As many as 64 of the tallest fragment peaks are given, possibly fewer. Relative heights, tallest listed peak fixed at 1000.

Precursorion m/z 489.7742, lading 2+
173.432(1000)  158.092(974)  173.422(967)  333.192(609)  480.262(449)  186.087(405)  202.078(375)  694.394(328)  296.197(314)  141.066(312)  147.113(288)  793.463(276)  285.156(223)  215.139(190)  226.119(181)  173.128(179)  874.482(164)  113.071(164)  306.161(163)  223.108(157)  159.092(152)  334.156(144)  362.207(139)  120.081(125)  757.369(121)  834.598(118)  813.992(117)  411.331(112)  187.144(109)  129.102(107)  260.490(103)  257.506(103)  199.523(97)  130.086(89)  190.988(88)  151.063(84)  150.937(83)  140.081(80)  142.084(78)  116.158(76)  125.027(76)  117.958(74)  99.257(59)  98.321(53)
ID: NAVTIFWK
Confidence in the match: 98%
Modified residues: none
Calculated monoisotopic mass: 977.5335 Da
Mass error: +0.4 ppm
Explained intensity: 41%
Backbone bonds with an ion: 5 of 7
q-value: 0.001
Neutral mass: 977.534 Da
Peak identities:
a2	158.09
y2	333.19
y3	480.26
b2	186.09
y5	694.39
y1	147.11
y6	793.46
b3	285.16
Imm-W	159.09
internal-TIF	362.21
Imm-F	120.08
y1-18	129.10
y1-17	130.09

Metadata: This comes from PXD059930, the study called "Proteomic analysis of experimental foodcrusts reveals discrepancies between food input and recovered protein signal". Digestion was done with trypsin. Measured on Orbitrap Fusion (HCD).